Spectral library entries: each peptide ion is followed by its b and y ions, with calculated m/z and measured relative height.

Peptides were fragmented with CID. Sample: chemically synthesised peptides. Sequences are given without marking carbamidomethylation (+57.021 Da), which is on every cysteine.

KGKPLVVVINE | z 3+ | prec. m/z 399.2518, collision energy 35
(148.060, 20.5) (y1)
(186.124, 0.6) (b2)
(206.139, 0.1) (b4^2)
(262.103, 12.9) (y2)
(312.216, 22.6) (b6^2)
(314.219, 1.1) (b3)
(361.750, 5.4) (b7^2)
(375.187, 3.0) (y3)
(411.271, 100.0) (b4)
(411.284, 100.0) (b8^2)
(467.826, 69.9) (b9^2)
(474.256, 0.4) (y4)
(505.816, 0.2) (y9^2)
(524.355, 4.6) (b5)
(524.847, 82.6) (b10^2)
(534.327, 1.1) (y10^2)
(573.324, 0.4) (y5)
(623.424, 3.5) (b6)
(722.492, 4.3) (b7)
(821.561, 0.9) (b8)
(934.645, 0.1) (b9)

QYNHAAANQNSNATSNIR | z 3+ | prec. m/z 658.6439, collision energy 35
(201.627, 0.1) (y3^2)
(272.119, 0.3) (b4^2)
(288.203, 8.0) (y2)
(292.129, 1.4) (b2)
(295.666, 0.5) (y5^2)
(307.638, 0.3) (b5^2)
(331.185, 0.7) (y6^2)
(343.156, 0.6) (b6^2)
(378.675, 1.2) (b7^2)
(388.206, 2.5) (y7^2)
(402.246, 12.2) (y3)
(406.172, 0.6) (b3)
(431.723, 3.4) (y8^2)
(435.696, 12.6) (b8^2)
(489.278, 57.1) (y4)
(543.231, 5.6) (b4)
(552.773, 12.9) (y10^2)
(556.747, 36.8) (b10^2)
(590.326, 100.0) (y5)
(600.263, 70.8) (b11^2)
(609.795, 21.7) (y11^2)
(614.268, 5.1) (b5)
(645.313, 9.2) (y12^2)
(661.363, 6.0) (y6)
(680.832, 5.3) (y13^2)
(685.305, 22.8) (b6)
(692.803, 82.7) (b13^2)
(716.350, 4.6) (y14^2)
(743.327, 30.1) (b14^2)
(756.342, 19.6) (b7)
(775.406, 66.0) (y7)
(786.843, 7.5) (b15^2)
(841.901, 6.8) (y16^2)
(843.864, 7.4) (b16^2)
(862.438, 52.9) (y8)
(870.385, 18.9) (b8)
(900.406, 21.2) (b17^2)
(923.433, 0.8) (y17^2)
(976.481, 32.8) (y9)
(998.444, 10.4) (b9)
(1104.539, 2.1) (y10)
(1112.487, 3.6) (b10)
(1199.519, 1.4) (b11)
(1218.582, 0.9) (y11)
(1289.619, 0.4) (y12)
(1313.562, 0.2) (b12)
(1360.656, 0.1) (y13)
(1384.599, 0.1) (b13)

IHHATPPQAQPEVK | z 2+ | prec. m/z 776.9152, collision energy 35
(246.181, 2.2) (y2)
(251.150, 9.1) (b2)
(375.224, 1.1) (y3)
(388.209, 10.2) (b3)
(459.246, 8.5) (b4)
(472.277, 19.1) (y4)
(477.251, 0.2) (b9^2)
(497.272, 1.1) (y9^2)
(541.281, 0.9) (b10^2)
(547.796, 0.7) (y10^2)
(560.294, 31.1) (b5)
(583.314, 2.1) (y11^2)
(589.807, 0.1) (b11^2)
(600.335, 1.5) (y5)
(651.844, 88.0) (y12^2)
(654.328, 2.4) (b12^2)
(657.347, 1.3) (b6)
(671.372, 2.4) (y6)
(703.862, 13.6) (b13^2)
(720.373, 10.5) (y13^2)
(799.431, 0.6) (y7)
(882.458, 1.6) (b8)
(896.484, 4.0) (y8)
(953.495, 3.6) (b9)
(993.536, 100.0) (y9)
(1081.554, 22.2) (b10)
(1094.584, 38.1) (y10)
(1165.621, 27.0) (y11)
(1178.607, 0.2) (b11)
(1302.680, 20.0) (y12)
(1307.649, 3.3) (b12)
(1406.718, 1.0) (b13)

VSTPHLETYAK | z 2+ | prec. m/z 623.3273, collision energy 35
(187.108, 0.4) (b2)
(218.150, 1.5) (y2)
(288.155, 0.5) (b3)
(306.155, 0.2) (y5^2)
(318.179, 2.9) (b6^2)
(381.213, 1.8) (y3)
(382.701, 0.1) (b7^2)
(385.208, 0.3) (b4)
(431.227, 39.8) (y7^2)
(433.224, 0.2) (b8^2)
(479.753, 100.0) (y8^2)
(482.261, 8.7) (y4)
(514.756, 0.5) (b9^2)
(522.267, 24.8) (b5)
(530.277, 29.6) (y9^2)
(550.275, 0.6) (b10^2)
(573.793, 19.0) (y10^2)
(611.304, 8.6) (y5)
(635.351, 1.4) (b6)
(724.388, 19.5) (y6)
(764.394, 4.0) (b7)
(861.446, 9.7) (y7)
(865.441, 1.2) (b8)
(958.499, 54.5) (y8)
(1028.505, 2.2) (b9)
(1059.547, 6.2) (y9)
(1099.542, 6.4) (b10)
(1146.579, 1.8) (y10)

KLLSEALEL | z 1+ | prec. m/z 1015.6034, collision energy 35
(355.270, 3.1) (b3)
(374.229, 0.3) (y3)
(442.302, 2.4) (b4)
(445.266, 0.4) (y4)
(571.345, 11.7) (b5)
(574.308, 0.3) (y5)
(642.382, 21.3) (b6)
(661.340, 1.0) (y6)
(755.466, 60.7) (b7)
(774.424, 1.6) (y7)
(884.509, 100.0) (b8)
(887.508, 1.6) (y8)

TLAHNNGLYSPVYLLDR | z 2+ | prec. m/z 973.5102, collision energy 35
(286.176, 3.2) (b3)
(403.230, 14.6) (y3)
(423.235, 8.7) (b4)
(516.314, 22.0) (y4)
(536.265, 16.8) (b10^2)
(537.278, 19.5) (b5)
(634.325, 27.7) (b12^2)
(651.321, 16.4) (b6)
(679.377, 48.7) (y5)
(705.375, 3.9) (y12^2)
(708.342, 8.7) (b7)
(772.399, 14.6) (b14^2)
(821.426, 69.4) (b8)
(830.926, 46.3) (y14^2)
(866.444, 83.6) (y15^2)
(875.499, 100.0) (y7)
(922.986, 33.1) (y16^2)
(962.531, 79.6) (y8)
(984.490, 20.8) (b9)
(1071.522, 37.6) (b10)
(1125.594, 94.6) (y9)
(1267.643, 24.2) (b12)
(1295.699, 62.2) (y11)
(1409.742, 41.2) (y12)
(1430.706, 15.8) (b13)
(1523.785, 42.0) (y13)
(1543.790, 4.1) (b14)
(1656.874, 11.2) (b15)
(1731.881, 3.1) (y15)
(1771.901, 23.8) (b16)

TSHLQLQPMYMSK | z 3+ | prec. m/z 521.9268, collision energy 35
(183.096, 0.1) (y3^2)
(189.087, 0.1) (b2)
(234.145, 0.5) (y2)
(264.628, 0.2) (y4^2)
(284.148, 0.4) (b5^2)
(326.146, 0.2) (b3)
(340.690, 7.6) (b6^2)
(365.185, 0.8) (y3)
(378.675, 35.7) (y6^2)
(404.719, 65.0) (b7^2)
(439.230, 1.4) (b4)
(442.704, 2.4) (y7^2)
(453.246, 3.0) (b8^2)
(499.246, 3.0) (y8^2)
(528.249, 2.3) (y4)
(563.275, 0.4) (y9^2)
(567.289, 7.1) (b5)
(600.298, 0.7) (b10^2)
(619.817, 2.9) (y10^2)
(659.289, 2.0) (y5)
(665.818, 0.7) (b11^2)
(680.373, 5.4) (b6)
(688.347, 0.9) (y11^2)
(709.334, 1.8) (b12^2)
(731.863, 0.1) (y12^2)
(756.342, 100.0) (y6)
(808.431, 18.2) (b7)
(884.400, 1.5) (y7)
(997.485, 0.2) (y8)
(1036.524, 0.2) (b9)
(1199.588, 0.1) (b10)

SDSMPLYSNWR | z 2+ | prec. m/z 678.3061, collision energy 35
(203.066, 1.8) (b2)
(290.098, 13.7) (b3)
(361.198, 2.5) (y2)
(419.714, 0.2) (y6^2)
(421.139, 9.4) (b4)
(468.240, 22.6) (y7^2)
(475.241, 4.4) (y3)
(518.192, 1.1) (b5)
(533.761, 6.4) (y8^2)
(562.273, 20.3) (y4)
(577.277, 5.1) (y9^2)
(631.276, 4.8) (b6)
(634.790, 0.7) (y10^2)
(725.337, 13.2) (y5)
(794.339, 9.0) (b7)
(838.421, 3.9) (y6)
(881.371, 1.7) (b8)
(935.473, 100.0) (y7)
(995.414, 1.1) (b9)
(1066.514, 1.8) (y8)
(1153.546, 1.7) (y9)
(1181.493, 1.3) (b10)
(1268.573, 0.1) (y10)

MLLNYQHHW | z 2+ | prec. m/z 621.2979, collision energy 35
(205.097, 7.5) (y1)
(245.132, 28.2) (b2)
(304.140, 1.0) (y4^2)
(342.156, 14.7) (y2)
(358.216, 11.3) (b3)
(442.694, 19.3) (y6^2)
(472.259, 4.9) (b4)
(479.215, 23.6) (y3)
(499.236, 100.0) (y7^2)
(555.778, 31.0) (y8^2)
(607.274, 22.3) (y4)
(635.322, 7.3) (b5)
(763.381, 3.8) (b6)
(770.337, 38.1) (y5)
(884.380, 59.3) (y6)
(900.440, 8.2) (b7)
(997.464, 38.9) (y7)
(1037.499, 20.9) (b8)
(1110.548, 3.0) (y8)

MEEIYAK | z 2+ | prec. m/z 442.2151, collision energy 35
(147.113, 1.1) (y1)
(218.150, 2.6) (y2)
(247.652, 0.1) (y4^2)
(261.090, 37.2) (b2)
(312.174, 0.1) (y5^2)
(376.695, 0.4) (y6^2)
(381.213, 8.9) (y3)
(390.133, 7.9) (b3)
(494.297, 11.6) (y4)
(503.217, 2.8) (b4)
(623.340, 100.0) (y5)
(666.280, 1.6) (b5)
(737.317, 2.2) (b6)
(752.383, 54.6) (y6)